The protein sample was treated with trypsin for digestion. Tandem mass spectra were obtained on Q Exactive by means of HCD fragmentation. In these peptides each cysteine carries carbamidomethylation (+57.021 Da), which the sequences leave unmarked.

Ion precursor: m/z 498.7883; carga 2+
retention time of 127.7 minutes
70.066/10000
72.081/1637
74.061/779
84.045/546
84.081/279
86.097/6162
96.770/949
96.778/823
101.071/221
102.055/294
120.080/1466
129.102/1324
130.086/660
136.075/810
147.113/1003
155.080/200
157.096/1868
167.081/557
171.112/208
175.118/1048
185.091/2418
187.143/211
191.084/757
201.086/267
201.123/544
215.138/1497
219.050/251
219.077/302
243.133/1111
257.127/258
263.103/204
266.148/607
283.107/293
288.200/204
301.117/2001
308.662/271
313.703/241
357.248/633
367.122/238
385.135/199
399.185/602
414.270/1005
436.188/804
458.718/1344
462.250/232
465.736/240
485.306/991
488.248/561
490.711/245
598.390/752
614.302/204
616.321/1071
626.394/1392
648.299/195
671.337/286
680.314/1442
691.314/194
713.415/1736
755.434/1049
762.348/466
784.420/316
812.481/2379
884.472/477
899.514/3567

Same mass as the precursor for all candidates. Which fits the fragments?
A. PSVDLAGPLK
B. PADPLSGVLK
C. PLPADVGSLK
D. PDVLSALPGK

A fits best. Tally of matched b and y ions: 10 for A, 2 for B, 2 for C and 4 for D.

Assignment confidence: very strong, 99%
Ions assigned:
70.066,immonium P
72.081,immonium V
84.081,immonium K-NH3
86.097,immonium L/I
129.102,y1-H2O
130.086,y1-NH3
147.113,y1
155.080,int(GP)
157.096,a2
167.081,b2-H2O
185.091,b2
266.148,b3-H2O
357.248,y3
399.185,b4
414.270,y4
485.306,y5
598.390,y6
713.415,y7
812.481,y8
899.514,y9